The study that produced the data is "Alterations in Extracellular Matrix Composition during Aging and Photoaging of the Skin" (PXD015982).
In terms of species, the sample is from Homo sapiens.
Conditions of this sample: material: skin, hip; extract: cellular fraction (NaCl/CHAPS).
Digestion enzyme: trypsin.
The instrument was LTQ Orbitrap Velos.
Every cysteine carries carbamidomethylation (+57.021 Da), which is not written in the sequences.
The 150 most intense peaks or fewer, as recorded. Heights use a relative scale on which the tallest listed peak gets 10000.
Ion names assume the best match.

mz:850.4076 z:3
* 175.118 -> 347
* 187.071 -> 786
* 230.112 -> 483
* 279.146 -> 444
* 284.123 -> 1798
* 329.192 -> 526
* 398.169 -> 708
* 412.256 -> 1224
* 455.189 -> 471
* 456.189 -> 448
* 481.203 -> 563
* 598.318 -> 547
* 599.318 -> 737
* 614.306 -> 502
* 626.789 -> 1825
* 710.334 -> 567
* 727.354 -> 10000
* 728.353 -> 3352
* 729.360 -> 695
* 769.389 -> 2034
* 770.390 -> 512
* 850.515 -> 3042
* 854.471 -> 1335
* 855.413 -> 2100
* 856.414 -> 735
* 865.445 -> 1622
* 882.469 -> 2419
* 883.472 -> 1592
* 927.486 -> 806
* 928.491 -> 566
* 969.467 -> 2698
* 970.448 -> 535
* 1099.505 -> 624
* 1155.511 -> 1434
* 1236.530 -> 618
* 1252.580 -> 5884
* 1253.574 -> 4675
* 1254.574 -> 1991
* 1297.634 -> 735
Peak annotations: 175.118 [y1] | 329.192 [y3] | 279.146 [y5(2+)] | 614.306 [y6] | 727.354 [y7] | 855.413 [y9] | 1155.511 [y12] | 1252.580 [y13] | 626.789 [y13(2+)] | 187.071 [b2] | 1297.634 [b14] | 710.334 [y7-NH3] | 398.169 [b5-H2O] | 230.112 [TGA internal] | 284.123 [PGE internal] | 412.256 [P[Oxidation]GLK internal] | 455.189 [PGENG internal] | 456.189 [P[Oxidation]GPMG internal] | 598.318 [P[Oxidation]GLKGE internal] | 728.353 [y7 isotope] | 729.360 [y7 2nd isotope] | 856.414 [y9 isotope] | 1253.574 [y13 isotope] | 1254.574 [y13 2nd isotope]
Shortlist:
- GETGAP[Oxidation]GLKGENGLPGENGAP[Oxidation]GPMGPR | 30%
- none of these | 70%
Measured neutral mass: 2548.201 Da